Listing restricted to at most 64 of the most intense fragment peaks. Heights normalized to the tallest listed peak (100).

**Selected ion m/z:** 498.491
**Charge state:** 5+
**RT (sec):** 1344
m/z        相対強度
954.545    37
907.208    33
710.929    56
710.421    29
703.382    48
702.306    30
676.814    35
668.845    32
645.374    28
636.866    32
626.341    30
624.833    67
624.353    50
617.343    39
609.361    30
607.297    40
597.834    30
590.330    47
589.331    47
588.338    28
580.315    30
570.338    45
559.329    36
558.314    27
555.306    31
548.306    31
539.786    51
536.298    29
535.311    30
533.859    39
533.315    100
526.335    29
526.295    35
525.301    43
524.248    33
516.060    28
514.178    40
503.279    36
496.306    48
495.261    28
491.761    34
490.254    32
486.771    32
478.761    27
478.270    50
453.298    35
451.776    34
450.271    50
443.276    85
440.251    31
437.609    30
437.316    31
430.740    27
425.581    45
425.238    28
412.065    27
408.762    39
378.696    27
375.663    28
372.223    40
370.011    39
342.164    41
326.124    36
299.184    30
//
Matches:
1. RWFGKPSPLLLQYSVKEKRR (prob. 0.90)
Modifications: none; Intensity explained: 16%; Bonds covered: 5 of 19; Protein match: Polycomb group RING finger protein 1 (Pcgf1, Q8R023); Residues: 240-259; Measured neutral mass: 2487.419 Da; Residues the ladder does not order: R1-F3, G4-P8, L10-Q12, S14-R20
Interpreted peaks:
- 451.776: y7++
- 478.761: b8++
- 490.254: b3
- 526.295: b9-H2O++
- 533.315: y8++
- 535.311: b9++
- 570.338: y4-H2O
- 588.338: y9-H2O++
- 645.374: y10-NH3++
- 710.421: y11++

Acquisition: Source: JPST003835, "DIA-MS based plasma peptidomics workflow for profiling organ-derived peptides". Species sampled: Mus musculus. Experimental condition: material: kidney; extract: endogenous peptide extract. The spectra come from peptides that were not subjected to protease digestion. The instrument was timsTOF HT.